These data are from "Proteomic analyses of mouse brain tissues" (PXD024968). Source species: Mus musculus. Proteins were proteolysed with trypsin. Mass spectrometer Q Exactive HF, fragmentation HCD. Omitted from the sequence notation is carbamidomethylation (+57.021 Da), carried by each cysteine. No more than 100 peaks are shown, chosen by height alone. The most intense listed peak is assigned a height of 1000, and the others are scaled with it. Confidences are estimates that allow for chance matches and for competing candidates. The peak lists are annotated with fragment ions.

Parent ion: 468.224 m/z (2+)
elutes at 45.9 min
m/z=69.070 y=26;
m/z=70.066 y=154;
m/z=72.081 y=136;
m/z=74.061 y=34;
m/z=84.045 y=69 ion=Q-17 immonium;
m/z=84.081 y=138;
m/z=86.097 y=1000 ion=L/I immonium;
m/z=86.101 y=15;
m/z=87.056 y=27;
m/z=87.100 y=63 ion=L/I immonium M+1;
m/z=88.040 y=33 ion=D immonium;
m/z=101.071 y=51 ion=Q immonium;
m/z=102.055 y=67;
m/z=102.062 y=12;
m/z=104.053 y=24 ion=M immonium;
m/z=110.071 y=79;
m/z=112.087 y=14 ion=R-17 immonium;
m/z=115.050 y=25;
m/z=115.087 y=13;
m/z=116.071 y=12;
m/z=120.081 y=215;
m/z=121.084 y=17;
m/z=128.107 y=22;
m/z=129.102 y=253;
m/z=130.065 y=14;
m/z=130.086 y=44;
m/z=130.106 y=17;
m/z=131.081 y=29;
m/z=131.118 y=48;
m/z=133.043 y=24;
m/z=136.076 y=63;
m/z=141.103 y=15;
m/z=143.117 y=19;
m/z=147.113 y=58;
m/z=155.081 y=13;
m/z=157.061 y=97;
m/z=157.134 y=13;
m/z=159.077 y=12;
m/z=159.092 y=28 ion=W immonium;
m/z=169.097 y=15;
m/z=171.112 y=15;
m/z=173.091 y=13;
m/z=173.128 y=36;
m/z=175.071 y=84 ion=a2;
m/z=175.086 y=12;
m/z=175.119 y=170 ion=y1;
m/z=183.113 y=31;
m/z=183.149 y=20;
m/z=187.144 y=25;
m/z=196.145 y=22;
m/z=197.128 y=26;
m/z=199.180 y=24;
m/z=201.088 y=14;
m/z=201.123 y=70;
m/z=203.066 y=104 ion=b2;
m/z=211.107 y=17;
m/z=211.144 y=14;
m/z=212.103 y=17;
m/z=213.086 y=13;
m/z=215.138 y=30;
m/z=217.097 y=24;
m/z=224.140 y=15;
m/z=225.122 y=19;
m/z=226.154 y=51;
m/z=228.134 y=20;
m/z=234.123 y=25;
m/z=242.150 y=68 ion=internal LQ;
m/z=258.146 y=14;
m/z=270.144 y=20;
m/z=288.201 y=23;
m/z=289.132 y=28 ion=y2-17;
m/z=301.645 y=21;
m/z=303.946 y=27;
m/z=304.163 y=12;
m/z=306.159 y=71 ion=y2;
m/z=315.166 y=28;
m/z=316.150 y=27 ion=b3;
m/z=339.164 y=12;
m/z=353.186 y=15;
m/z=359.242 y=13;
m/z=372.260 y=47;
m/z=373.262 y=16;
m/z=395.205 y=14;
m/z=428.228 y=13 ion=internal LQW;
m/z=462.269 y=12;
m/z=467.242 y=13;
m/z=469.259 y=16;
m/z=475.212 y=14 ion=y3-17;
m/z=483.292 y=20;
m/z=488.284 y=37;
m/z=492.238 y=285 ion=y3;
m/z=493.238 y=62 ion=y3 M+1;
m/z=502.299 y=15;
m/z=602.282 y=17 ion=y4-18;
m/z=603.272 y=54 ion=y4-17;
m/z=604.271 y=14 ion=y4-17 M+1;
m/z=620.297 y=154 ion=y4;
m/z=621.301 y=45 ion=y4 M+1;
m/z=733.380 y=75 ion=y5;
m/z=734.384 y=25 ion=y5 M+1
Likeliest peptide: SDLQWMR, probability 99%
Modified residues: none | Calculated monoisotopic mass: 934.4331 Da | Cleavages seen: 5 of 6 | Protein match: Nebulin (Neb, A0A571BF58) | Taxon: Mus musculus | Observed mass: 934.433 Da | Order not fixed by the main ion series: S1-D2